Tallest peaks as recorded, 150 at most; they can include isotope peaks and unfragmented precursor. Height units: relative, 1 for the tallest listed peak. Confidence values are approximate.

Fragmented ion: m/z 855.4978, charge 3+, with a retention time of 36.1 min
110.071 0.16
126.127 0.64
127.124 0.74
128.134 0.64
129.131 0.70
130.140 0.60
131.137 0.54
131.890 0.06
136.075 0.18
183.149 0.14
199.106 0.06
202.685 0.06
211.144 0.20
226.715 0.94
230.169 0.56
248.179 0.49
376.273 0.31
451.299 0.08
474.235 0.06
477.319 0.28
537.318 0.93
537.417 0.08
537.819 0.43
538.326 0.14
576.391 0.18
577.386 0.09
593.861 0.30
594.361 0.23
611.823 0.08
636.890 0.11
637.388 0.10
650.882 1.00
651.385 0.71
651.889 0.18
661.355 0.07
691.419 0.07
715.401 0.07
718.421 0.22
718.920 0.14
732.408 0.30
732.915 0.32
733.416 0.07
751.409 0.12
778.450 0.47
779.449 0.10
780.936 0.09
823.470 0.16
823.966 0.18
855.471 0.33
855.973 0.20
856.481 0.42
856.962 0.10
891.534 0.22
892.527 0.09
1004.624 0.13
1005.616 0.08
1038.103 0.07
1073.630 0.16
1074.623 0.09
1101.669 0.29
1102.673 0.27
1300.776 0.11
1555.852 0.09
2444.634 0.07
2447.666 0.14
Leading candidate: [TMT6plex]-K[TMT6plex]SGGLGDLNYPLISDVTK[TMT6plex], firm, 99%
PTMs: a TMT 6/10/11-plex tag on the N-terminus, a TMT 6/10/11-plex tag on K1 and a TMT 6/10/11-plex tag on K18
Monoisotopic mass: 2563.4830 Da
Precursor error: -4.4 ppm
Cleavages seen: 12 of 17
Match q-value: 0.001
Source protein: 2-Cys peroxiredoxin BAS1, chloroplastic (BAS1, Q96291)
Protein positions: 160-177
Identified fragments: 376.273 (y1) | 477.319 (y2) | 576.391 (y3) | 691.419 (y4) | 778.450 (y5) | 891.534 (y6) | 1004.624 (y7) | 1101.669 (y8) | 451.299 (b5(2+)) | 1073.630 (b7) | 537.318 (b7(2+)) | 593.861 (b8(2+)) | 1300.776 (b9) | 650.882 (b9(2+)) | 732.408 (b10(2+)) | 780.936 (b11(2+)) | 183.149 (PL-CO internal) | 211.144 (PL internal) | 136.075 (immonium Y) | 230.169 (whole tag) | 126.127 (reporter ion) | 127.124 (reporter ion) | 128.134 (reporter ion) | 129.131 (reporter ion) | 130.140 (reporter ion) | 131.137 (reporter ion) | 537.819 (b7(2+) 13C) | 538.326 (b7(2+) 13C2) | 577.386 (y3 13C) | 594.361 (b8(2+) 13C) | 651.385 (b9(2+) 13C) | 651.889 (b9(2+) 13C2) | 732.915 (b10(2+) 13C) | 733.416 (b10(2+) 13C2) | 779.449 (y5 13C) | 892.527 (y6 13C) | 1005.616 (y7 13C) | 1074.623 (b7 13C) | 1102.673 (y8 13C)

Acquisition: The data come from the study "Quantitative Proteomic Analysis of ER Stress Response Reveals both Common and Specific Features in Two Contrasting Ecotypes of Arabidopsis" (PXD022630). Species of origin: Arabidopsis thaliana. Recorded for this sample: material: whole seedlings. Proteins were digested with trypsin. Run on Q Exactive, fragmented with HCD.